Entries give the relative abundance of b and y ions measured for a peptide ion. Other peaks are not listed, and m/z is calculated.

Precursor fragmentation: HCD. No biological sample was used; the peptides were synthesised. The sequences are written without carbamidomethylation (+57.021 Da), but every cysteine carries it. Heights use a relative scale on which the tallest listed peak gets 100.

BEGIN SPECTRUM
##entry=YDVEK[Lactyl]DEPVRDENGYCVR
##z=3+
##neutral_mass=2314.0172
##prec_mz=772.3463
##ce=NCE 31
m/z | INTENSITY | annotation
175.119 | 100 | y1
274.187 | 1 | y2
279.098 | 50 | b2
378.166 | 8 | b3
507.209 | 3 | b4
584.762 | 5 | y9²⁺
682.822 | 1 | y11²⁺
1070.960 | 4 | b17²⁺
1168.516 | 2 | y9
END SPECTRUM

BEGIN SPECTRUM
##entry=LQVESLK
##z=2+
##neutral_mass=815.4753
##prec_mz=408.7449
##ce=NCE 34
m/z | INTENSITY | annotation
147.113 | 100 | y1
242.150 | 74 | b2
260.197 | 2 | y2
341.218 | 19 | b3
347.229 | 39 | y3
352.203 | 3 | y6²⁺
476.271 | 94 | y4
557.293 | 5 | b5
575.340 | 100 | y5
703.398 | 38 | y6
END SPECTRUM

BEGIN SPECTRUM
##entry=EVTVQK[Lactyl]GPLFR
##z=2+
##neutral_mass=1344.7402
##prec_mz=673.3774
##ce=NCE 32
m/z | INTENSITY | annotation
175.119 | 68 | y1
229.118 | 51 | b2
322.187 | 24 | y2
330.166 | 31 | b3
379.208 | 4 | b6²⁺
395.235 | 1 | y6²⁺
429.234 | 9 | b4
435.271 | 1 | y3
456.245 | 8 | b8²⁺
459.264 | 18 | y7²⁺
532.324 | 24 | y4
557.293 | 22 | b5
559.322 | 9 | y9²⁺
589.346 | 92 | y5
789.462 | 67 | y6
814.430 | 1 | b7
917.520 | 100 | y7
1016.589 | 36 | y8
1117.636 | 46 | y9
END SPECTRUM

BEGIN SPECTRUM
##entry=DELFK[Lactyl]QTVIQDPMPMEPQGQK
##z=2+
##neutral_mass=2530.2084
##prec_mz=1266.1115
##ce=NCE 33
m/z | INTENSITY | annotation
147.113 | 34 | y1
245.077 | 45 | b2
332.193 | 32 | y3
358.161 | 30 | b3
557.304 | 100 | y5
914.440 | 71 | y8
1142.533 | 28 | y10
END SPECTRUM

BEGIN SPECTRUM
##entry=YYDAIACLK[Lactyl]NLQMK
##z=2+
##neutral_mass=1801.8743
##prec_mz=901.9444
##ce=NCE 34
m/z | INTENSITY | annotation
147.113 | 18 | y1
278.153 | 17 | y2
327.134 | 28 | b2
406.212 | 15 | y3
442.161 | 100 | b3
513.198 | 31 | b4
519.296 | 24 | y4
626.282 | 4 | b5
633.339 | 35 | y5
833.455 | 29 | y6
946.539 | 18 | y7
END SPECTRUM

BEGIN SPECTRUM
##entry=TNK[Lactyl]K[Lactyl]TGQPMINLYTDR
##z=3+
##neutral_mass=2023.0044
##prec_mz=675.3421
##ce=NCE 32
m/z | INTENSITY | annotation
175.119 | 42 | y1
216.098 | 6 | b2
290.146 | 5 | y2
308.669 | 2 | b4²⁺
334.174 | 3 | y5²⁺
359.193 | 13 | b5²⁺
387.703 | 15 | b6²⁺
391.194 | 29 | y3
391.196 | 29 | y6²⁺
416.214 | 35 | b3
447.738 | 1 | y7²⁺
451.733 | 17 | b7²⁺
500.259 | 28 | b8²⁺
554.257 | 57 | y4
561.784 | 52 | y9²⁺
565.779 | 9 | b9²⁺
616.330 | 24 | b4
654.324 | 21 | y11²⁺
667.341 | 37 | y5
717.378 | 15 | b5
774.399 | 6 | b6
781.384 | 100 | y6
894.468 | 70 | y7
902.458 | 31 | b7
904.964 | 1 | y14²⁺
1025.508 | 14 | y8
1122.561 | 59 | y9
1130.551 | 2 | b9
1250.620 | 2 | y10
1307.641 | 2 | y11
1408.689 | 1 | y12
END SPECTRUM

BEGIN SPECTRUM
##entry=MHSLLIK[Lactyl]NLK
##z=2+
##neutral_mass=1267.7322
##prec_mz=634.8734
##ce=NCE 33
m/z | INTENSITY | annotation
147.113 | 18 | y1
260.197 | 14 | y2
269.107 | 100 | b2
356.139 | 18 | b3
374.240 | 18 | y3
469.223 | 4 | b4
569.353 | 20 | y9²⁺
574.356 | 26 | y4
582.307 | 7 | b5
687.440 | 18 | y5
695.391 | 7 | b6
800.524 | 21 | y6
895.507 | 5 | b7
913.608 | 23 | y7
1000.640 | 73 | y8
1009.550 | 5 | b8
1137.699 | 4 | y9
END SPECTRUM

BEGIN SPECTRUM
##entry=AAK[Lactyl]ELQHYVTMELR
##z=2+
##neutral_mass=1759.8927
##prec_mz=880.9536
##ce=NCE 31
m/z | INTENSITY | annotation
143.081 | 20 | b2
175.119 | 75 | y1
288.203 | 100 | y2
343.198 | 19 | b3
472.240 | 11 | b4
524.766 | 13 | y8²⁺
548.286 | 14 | y4
585.324 | 4 | b5
607.314 | 5 | b10²⁺
649.334 | 18 | y5
709.858 | 4 | y11²⁺
737.356 | 2 | b12²⁺
748.402 | 9 | y6
845.435 | 13 | y13²⁺
850.442 | 6 | b7
911.466 | 15 | y7
1013.505 | 4 | b8
1048.524 | 18 | y8
1112.573 | 16 | b9
1176.583 | 13 | y9
1289.667 | 8 | y10
1418.710 | 2 | y11
END SPECTRUM

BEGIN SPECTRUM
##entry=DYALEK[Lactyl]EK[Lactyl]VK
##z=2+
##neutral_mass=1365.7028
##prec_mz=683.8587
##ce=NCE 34
m/z | INTENSITY | annotation
147.113 | 20 | y1
246.181 | 9 | y2
279.098 | 100 | b2
350.135 | 54 | b3
388.232 | 3 | y5²⁺
446.297 | 22 | y3
452.753 | 2 | y6²⁺
463.219 | 4 | b4
509.295 | 4 | y7²⁺
575.340 | 25 | y4
775.456 | 45 | y5
792.377 | 1 | b6
904.499 | 73 | y6
1017.583 | 47 | y7
1088.620 | 38 | y8
END SPECTRUM

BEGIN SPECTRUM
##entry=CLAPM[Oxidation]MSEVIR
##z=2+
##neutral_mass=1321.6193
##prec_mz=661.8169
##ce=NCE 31
m/z | INTENSITY | annotation
175.119 | 80 | y1
274.122 | 3 | b2
288.203 | 7 | y2
387.271 | 16 | y3
489.741 | 100 | y8²⁺
525.260 | 25 | y9²⁺
603.346 | 41 | y5
734.387 | 34 | y6
881.422 | 42 | y7
978.475 | 99 | y8
1049.512 | 38 | y9
END SPECTRUM

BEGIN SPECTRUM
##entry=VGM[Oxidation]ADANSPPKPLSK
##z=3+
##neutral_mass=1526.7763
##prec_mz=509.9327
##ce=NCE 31
m/z | INTENSITY | annotation
147.113 | 100 | y1
157.097 | 65 | b2
234.145 | 33 | y2
304.133 | 21 | b3
347.229 | 38 | y3
383.745 | 17 | y7²⁺
444.282 | 88 | y4
490.197 | 15 | b5
519.801 | 14 | y10²⁺
572.377 | 5 | y5
577.314 | 38 | y11²⁺
612.833 | 88 | y12²⁺
669.429 | 51 | y6
686.350 | 16 | y13²⁺
714.861 | 47 | y14²⁺
766.482 | 87 | y7
853.514 | 32 | y8
967.557 | 4 | y9
1038.594 | 9 | y10
1153.621 | 9 | y11
1224.658 | 6 | y12
END SPECTRUM

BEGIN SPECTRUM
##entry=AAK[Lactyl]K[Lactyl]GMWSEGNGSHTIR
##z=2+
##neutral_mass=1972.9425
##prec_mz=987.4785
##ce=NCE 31
m/z | INTENSITY | annotation
143.081 | 9 | b2
175.119 | 35 | y1
288.203 | 6 | y2
343.198 | 100 | b3
389.251 | 16 | y3
485.739 | 1 | y9²⁺
526.310 | 13 | y4
543.314 | 14 | b4
600.335 | 17 | b5
613.342 | 6 | y5
670.363 | 15 | y6
687.815 | 2 | y12²⁺
716.325 | 1 | y13²⁺
731.376 | 13 | b6
784.406 | 14 | y7
816.383 | 4 | y14²⁺
841.427 | 44 | y8
900.423 | 4 | b16²⁺
916.441 | 9 | y15²⁺
917.455 | 12 | b7
951.960 | 1 | y16²⁺
970.470 | 32 | y9
1004.487 | 3 | b8
1057.502 | 71 | y10
1133.530 | 1 | b9
1243.581 | 50 | y11
1374.622 | 19 | y12
1431.643 | 57 | y13
1631.760 | 17 | y14
1686.754 | 1 | b15
1831.876 | 1 | y15
END SPECTRUM

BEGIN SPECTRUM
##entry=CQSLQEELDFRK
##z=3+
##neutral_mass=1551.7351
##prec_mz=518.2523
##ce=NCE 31
m/z | INTENSITY | annotation
147.113 | 100 | y1
225.645 | 2 | y3²⁺
283.158 | 4 | y4²⁺
289.096 | 21 | b2
303.214 | 4 | y2
339.700 | 2 | y5²⁺
376.129 | 7 | b3
404.222 | 2 | y6²⁺
450.282 | 23 | y3
489.213 | 6 | b4
532.772 | 4 | y8²⁺
565.309 | 26 | y4
589.314 | 7 | y9²⁺
632.830 | 19 | y10²⁺
678.393 | 21 | y5
696.859 | 4 | y11²⁺
703.822 | 1 | b11²⁺
746.314 | 1 | b6
807.436 | 18 | y6
875.356 | 1 | b7
936.479 | 33 | y7
1064.537 | 1 | y8
END SPECTRUM